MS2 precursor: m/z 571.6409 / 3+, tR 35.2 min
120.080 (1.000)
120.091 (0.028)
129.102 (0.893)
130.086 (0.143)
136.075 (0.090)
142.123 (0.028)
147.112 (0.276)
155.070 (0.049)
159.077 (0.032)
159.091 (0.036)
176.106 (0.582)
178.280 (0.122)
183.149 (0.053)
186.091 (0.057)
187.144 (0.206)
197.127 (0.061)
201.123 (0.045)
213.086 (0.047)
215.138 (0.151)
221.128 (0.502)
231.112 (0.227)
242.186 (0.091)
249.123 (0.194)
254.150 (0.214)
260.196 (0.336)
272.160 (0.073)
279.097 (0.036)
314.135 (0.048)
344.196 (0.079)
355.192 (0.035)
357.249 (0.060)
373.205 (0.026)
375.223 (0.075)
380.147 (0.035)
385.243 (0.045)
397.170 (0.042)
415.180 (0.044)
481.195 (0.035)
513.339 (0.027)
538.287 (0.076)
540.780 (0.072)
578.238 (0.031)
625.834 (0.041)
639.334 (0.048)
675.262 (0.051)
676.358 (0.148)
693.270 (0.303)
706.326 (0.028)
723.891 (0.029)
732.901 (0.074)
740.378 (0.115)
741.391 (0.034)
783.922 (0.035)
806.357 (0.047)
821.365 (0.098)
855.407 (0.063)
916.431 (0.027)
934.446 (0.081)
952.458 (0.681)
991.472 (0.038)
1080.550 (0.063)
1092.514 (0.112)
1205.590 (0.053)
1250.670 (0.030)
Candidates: {"FTLTGLKPDTTYDIK": "99%"}
Modifications: none
Share of listed intensity explained: 80%
Bond coverage: 12 of 14
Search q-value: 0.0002
Precursor neutral mass: 1711.901 Da
Marked peaks: 120.08 = imm. F, 129.10 = y1-H2O, 130.09 = y1-NH3, 136.08 = imm. Y, 147.11 = y1, 159.08 = internal-TG, 187.14 = internal-TL-CO, 197.13 = internal-TL-H2O, 213.09 = internal-PD, 215.14 = internal-TL, 221.13 = a2, 231.11 = b2-H2O, 242.19 = y2-H2O, 249.12 = b2, 254.15 = internal-LTG-H2O, 260.20 = y2, 272.16 = internal-LTG, 279.10 = internal-YD, 314.14 = internal-PDT, 344.20 = b3-H2O, 373.21 = internal-TLTG, 375.22 = y3, 380.15 = internal-TYD, 385.24 = internal-LTGL, 415.18 = internal-PDTT, 481.20 = internal-DTTY, 538.29 = y4, 540.78 = y9++, 625.83 = y11++, 639.33 = y5, 676.36 = y12++, 693.27 = internal-PDTTYD, 723.89 = y13-H2O++, 732.90 = y13++, 740.38 = y6, 855.41 = y7, 934.45 = y8-H2O, 952.46 = y8, 1080.55 = y9, 1250.67 = y11

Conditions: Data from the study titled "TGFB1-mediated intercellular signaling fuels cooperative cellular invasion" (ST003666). The sample material stems from Homo sapiens. Conditions of this sample: material: conditioned medium; strain: follower subpopulation. Enzyme: trypsin. The peptide ions were fragmented by HCD; the mass spectrometer was Thermo Orbitrap Fusion Lumos Tribrid.